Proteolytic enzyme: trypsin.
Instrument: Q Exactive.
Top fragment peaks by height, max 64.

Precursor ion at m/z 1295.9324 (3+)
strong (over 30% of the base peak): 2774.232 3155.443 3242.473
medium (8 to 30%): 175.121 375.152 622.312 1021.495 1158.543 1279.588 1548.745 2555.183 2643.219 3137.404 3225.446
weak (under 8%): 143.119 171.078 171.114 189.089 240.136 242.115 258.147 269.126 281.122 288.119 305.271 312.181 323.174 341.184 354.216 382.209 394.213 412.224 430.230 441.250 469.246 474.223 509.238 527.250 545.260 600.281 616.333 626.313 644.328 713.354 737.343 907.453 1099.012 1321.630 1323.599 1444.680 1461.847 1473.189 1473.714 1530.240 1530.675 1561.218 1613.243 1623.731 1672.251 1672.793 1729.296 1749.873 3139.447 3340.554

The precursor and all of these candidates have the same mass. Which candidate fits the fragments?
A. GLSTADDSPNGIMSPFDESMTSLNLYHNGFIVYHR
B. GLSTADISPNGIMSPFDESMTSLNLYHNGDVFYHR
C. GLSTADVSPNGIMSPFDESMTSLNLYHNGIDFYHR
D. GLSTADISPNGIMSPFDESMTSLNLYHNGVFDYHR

Answer: C, GLSTADVSPNGIMSPFDESMTSLNLYHNGIDFYHR. b and y ions that find a matching peak: 7 for A, 7 for B, 19 for C and 7 for D.

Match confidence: confident
Peak assignments: 175.12 y1+ | 312.18 y2+ | 622.31 y4+ | 737.34 y5+ | 907.45 y7+ | 1021.50 y8+ | 1158.54 y9+ | 1321.63 y10+ | 1548.75 y12+ | 1099.01 y18++ | 2643.22 y22+ | 2774.23 y23+ | 3155.44 y27+ | 3242.47 y28+ | 171.11 b2+ | 258.15 b3+ | 430.23 b5+ | 545.26 b6+ | 644.33 b7+ | 3137.40 y27-H2O+ | 3225.45 y28-NH3+ | 1613.24 y28-NH3++ | 240.14 b3-H2O+ | 341.18 b4-H2O+ | 412.22 b5-H2O+ | 527.25 b6-H2O+ | 626.31 b7-H2O+ | 713.35 b8-H2O+ | 1672.79 b17-NH3+ | 1623.73 b31-H2O++ | 143.12 a2+ | 616.33 a7+ | 171.08 internal ST-H2O | 189.09 internal ST | 269.13 internal PNG | 288.12 internal TAD | 375.15 internal STAD | 382.21 internal PNGI